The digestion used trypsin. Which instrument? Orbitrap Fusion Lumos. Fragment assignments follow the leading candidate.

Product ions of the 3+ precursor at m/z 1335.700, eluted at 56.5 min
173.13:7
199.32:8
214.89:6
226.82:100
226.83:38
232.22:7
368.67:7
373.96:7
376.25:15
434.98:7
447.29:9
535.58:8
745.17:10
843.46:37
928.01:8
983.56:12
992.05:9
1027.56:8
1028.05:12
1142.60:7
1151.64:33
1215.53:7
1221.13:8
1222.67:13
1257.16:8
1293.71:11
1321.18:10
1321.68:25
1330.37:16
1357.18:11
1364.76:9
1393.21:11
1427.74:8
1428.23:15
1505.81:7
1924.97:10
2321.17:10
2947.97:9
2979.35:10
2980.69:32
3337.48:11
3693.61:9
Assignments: [(983.56, "y9"), (1151.64, "y11 +PA"), (1222.67, "y12 +A"), (1293.71, "y13 +A"), (1364.76, "y14 +A"), (376.25, "b1 +(+304.21)-A"), (447.29, "b2 +A"), (843.46, "b11²⁺"), (1221.13, "b20²⁺"), (1321.18, "b22²⁺ +AE"), (1427.74, "b25²⁺ +AAA"), (1321.68, "b22²⁺ iso1")]
Interpretation: (+304.21)-AAGTTTESETK(+304.21)PAGAATEGTAEAAAPAPEATVTPIR (fairly confident)
PTMs: a TMTpro tag on the N-terminus and a TMTpro tag on K11
Explained intensity: 31%
Cleavages seen: 9 of 35
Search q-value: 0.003
Source protein: Transcriptional regulator (Bd3830, Q6MGU1)
Protein positions: 93-128
Measured neutral mass: 4004.078 Da
Stretches of unproven order: G3-K11, P12-T20, A21-E22, P26-A27, P28-R36